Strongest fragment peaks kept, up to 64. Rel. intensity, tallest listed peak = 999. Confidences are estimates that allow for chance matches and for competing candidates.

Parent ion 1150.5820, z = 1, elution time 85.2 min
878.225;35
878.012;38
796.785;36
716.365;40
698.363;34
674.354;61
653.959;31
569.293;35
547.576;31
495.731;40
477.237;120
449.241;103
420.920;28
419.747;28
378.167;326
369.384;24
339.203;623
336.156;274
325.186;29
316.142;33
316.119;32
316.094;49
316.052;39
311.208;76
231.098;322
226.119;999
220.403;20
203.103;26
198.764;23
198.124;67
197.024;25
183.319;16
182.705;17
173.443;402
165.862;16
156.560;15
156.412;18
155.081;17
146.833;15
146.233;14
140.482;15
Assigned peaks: 336.156 y3 +PGY, 449.241 y4 +I, 674.354 y6 +PQ, 231.098 b2 +TE, 378.167 b3 +F, 477.237 b4 +V, 203.103 a2, 325.186 internal-VPQ, 339.203 internal-PQI
Match: TEFVPQIPGY
Confidence in the match: very strong, 99%
PTMs: none
Molecular formula: C55H79N11O16
Cleavages seen: 5 of 9
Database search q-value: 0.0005
Source protein: Retrotransposon-derived protein PEG10 (PEG10, Q86TG7)
Taxon: Homo sapiens
Observed mass: 1149.575 Da
Residues whose order the peaks leave open: T1-E2, P5-Q6, P8-Y10

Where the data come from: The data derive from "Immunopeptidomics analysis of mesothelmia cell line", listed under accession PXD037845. The sample was taken from Homo sapiens. Sample preparation did not include digestion with a protease. MS instrument: Orbitrap Fusion.